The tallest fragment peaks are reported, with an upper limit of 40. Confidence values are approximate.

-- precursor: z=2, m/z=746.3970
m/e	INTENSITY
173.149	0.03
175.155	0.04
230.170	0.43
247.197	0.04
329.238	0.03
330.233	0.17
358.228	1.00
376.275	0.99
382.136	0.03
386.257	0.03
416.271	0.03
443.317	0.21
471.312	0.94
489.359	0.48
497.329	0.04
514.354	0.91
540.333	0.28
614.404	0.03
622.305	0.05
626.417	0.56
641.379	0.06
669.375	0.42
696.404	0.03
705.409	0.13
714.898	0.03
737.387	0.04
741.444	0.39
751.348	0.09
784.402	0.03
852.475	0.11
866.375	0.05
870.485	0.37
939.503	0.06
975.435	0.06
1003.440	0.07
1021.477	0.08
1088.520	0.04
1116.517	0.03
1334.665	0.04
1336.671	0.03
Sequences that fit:
1. [+229.1629]-QIC[+47.9847]EDHIK[+229.1629] (very likely)
Modified residues: a TMT 6/10/11-plex tag on the N-terminus, trioxidation on C3 and a TMT 6/10/11-plex tag on K8
Chemical formula: C57[13C]8H108N14[15N]2O21S
Monoisotopic mass: 1490.7805 Da
Precursor error: -0.7 ppm
Intensity explained: 73%
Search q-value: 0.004
Measured neutral mass: 1490.779 Da
Annotation: whole tag = 230.17 | a1 = 330.23 | b1 = 358.23 | y1 = 376.28 | int EDH = 382.14 | a2 = 443.32 | b2 = 471.31 | y2 = 489.36 | b3 = 622.31 | y3 = 626.42 | precursor-H2O^2 = 737.39 | y4 = 741.44 | b4 = 751.35 | y5-H2O = 852.48 | b5 = 866.38 | y5 = 870.49 | a6 = 975.44 | b6 = 1003.44 | y6 = 1021.48 | a7 = 1088.52 | b7 = 1116.52

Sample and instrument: The study covers Homo sapiens and Mus musculus. The sample: method: TMT isobaric labelling, high pH reversed-phase fractionation, nanoLC-MS/MS DDA; fraction: fraction 7. Digest: trypsin. Precursor fragmentation: HCD.